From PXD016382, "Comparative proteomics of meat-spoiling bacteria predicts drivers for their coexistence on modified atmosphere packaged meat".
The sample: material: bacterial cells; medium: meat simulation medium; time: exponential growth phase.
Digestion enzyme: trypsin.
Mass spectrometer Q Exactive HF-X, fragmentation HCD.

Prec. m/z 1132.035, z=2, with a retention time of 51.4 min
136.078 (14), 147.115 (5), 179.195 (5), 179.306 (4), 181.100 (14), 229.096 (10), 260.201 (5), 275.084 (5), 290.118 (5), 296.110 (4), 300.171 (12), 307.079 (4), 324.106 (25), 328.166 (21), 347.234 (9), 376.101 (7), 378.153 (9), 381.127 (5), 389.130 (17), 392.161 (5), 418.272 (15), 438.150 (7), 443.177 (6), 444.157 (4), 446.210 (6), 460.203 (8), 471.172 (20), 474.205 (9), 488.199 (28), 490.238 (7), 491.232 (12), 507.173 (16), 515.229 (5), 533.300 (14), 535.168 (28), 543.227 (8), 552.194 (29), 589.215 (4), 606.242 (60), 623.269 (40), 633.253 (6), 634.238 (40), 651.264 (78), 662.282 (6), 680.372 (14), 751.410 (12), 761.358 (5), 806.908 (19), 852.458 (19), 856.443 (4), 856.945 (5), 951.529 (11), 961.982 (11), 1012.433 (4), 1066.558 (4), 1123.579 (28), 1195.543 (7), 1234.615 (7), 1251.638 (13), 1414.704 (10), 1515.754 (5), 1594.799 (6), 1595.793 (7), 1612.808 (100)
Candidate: YC[Carbamidomethyl]GGNVPTYQGDVTAFDASLK - 99%
Mods: carbamidomethylation on C2 | Calculated monoisotopic mass: 2262.0263 Da | Cleavages seen: 19 of 20 | From protein: Methionine--tRNA ligase (metG, A0AAW8R6U2) | Protein positions: 379-399 | Order not fixed by the main ion series: Y1-C2
Fragment assignments:
mz,ion
136.078,immonium Y
147.115,y1
229.096,internal-GGN
260.201,y2
275.084,internal-C[Carbamidomethyl]GG
296.110,a2
324.106,b2
328.166,internal-GGNV
347.234,y3
381.127,b3
389.130,internal-C[Carbamidomethyl]GGN
418.272,y4
438.150,b4
490.238,internal-PTYQ
533.300,y5
535.168,b5-NH3
552.194,b5
623.269,a6
633.253,b6-H2O
634.238,b6-NH3
651.264,b6
662.282,internal-PTYQGD
680.372,y6
751.410,y7
806.908,y15(2+)
852.458,y8
856.443,y16(2+)
856.945,y16(2+) iso1
951.529,y9
961.982,y19-NH3(2+)
1012.433,b9
1066.558,y10
1123.579,y11
1234.615,y12-NH3
1251.638,y12
1414.704,y13
1515.754,y14
1594.799,y15-H2O
1595.793,y15-NH3
1612.808,y15